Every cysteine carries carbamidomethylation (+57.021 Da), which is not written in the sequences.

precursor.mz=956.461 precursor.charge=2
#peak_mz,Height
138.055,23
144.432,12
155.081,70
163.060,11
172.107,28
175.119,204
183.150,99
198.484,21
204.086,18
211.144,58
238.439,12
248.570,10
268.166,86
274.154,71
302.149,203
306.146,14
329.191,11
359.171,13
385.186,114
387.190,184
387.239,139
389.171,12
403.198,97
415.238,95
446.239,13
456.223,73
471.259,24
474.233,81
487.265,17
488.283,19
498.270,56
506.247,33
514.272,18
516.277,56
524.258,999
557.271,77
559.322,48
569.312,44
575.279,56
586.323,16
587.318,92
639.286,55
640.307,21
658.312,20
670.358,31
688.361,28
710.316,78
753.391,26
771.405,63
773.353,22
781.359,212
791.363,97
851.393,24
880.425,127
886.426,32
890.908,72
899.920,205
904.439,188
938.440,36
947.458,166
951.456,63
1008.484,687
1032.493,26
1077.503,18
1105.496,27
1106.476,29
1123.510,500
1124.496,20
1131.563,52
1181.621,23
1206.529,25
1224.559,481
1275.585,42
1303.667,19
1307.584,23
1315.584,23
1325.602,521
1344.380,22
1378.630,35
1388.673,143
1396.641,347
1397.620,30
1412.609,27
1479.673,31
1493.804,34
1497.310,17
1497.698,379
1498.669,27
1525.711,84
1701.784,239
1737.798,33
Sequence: LPGFTATTDGAVAADHPDR
Confidence: 99%
Also possible: none close
Calculated monoisotopic mass: 1910.9123 Da
Backbone bonds with an ion: 17 of 18
Order taken from the database: P17-D18
Assigned peaks: 524.258 (y4+), 1008.484 (y10+), 1325.602 (y13+), 1123.510 (y11+), 1224.559 (y12+), 1497.698 (y15+), 1396.641 (y14+), 1701.784 (y17+), 781.359 (y7+), 899.920 (y18++), 175.119 (y1+), 302.149 (int. PGF), 904.439 (b9+), 947.458 (precursor-H2O++), 1388.673 (b15+), 387.239 (a4+), 880.425 (y8+), 183.150 (a2+), 403.198 (int. PGFT), 415.238 (b4+), 587.318 (b6+), 268.166 (b3+), 1525.711 (b16+), 474.233 (int. PGFTA), 710.316 (y6+), 890.908 (y18-H2O++), 155.081 (int. PG), 771.405 (b8-H2O+), 951.456 (y9+), 211.144 (b2+), 516.277 (b5+), 575.279 (int. PGFTAT), 498.270 (b5-H2O+), 639.286 (y5+), 1131.563 (b12+), 559.322 (a6+), 569.312 (b6-H2O+), 1378.630 (y14-H2O+), 506.247 (y4-H2O+), 1737.798 (b18+), 886.426 (b9-H2O+), 1479.673 (y15-H2O+), 670.358 (b7-H2O+), 1106.476 (y11-NH3+), 688.361 (b7+), 1105.496 (y11-H2O+), 1032.493 (b11+), 1206.529 (y12-H2O+), 851.393 (y17++), 1307.584 (y13-H2O+), 488.283 (a5+), 306.146 (int. GFT)

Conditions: The sample derives from Sordaria macrospora. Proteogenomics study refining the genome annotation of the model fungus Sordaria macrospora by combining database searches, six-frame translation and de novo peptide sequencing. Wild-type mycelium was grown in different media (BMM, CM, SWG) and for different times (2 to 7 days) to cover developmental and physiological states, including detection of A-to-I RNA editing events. Proteolytic enzyme: trypsin.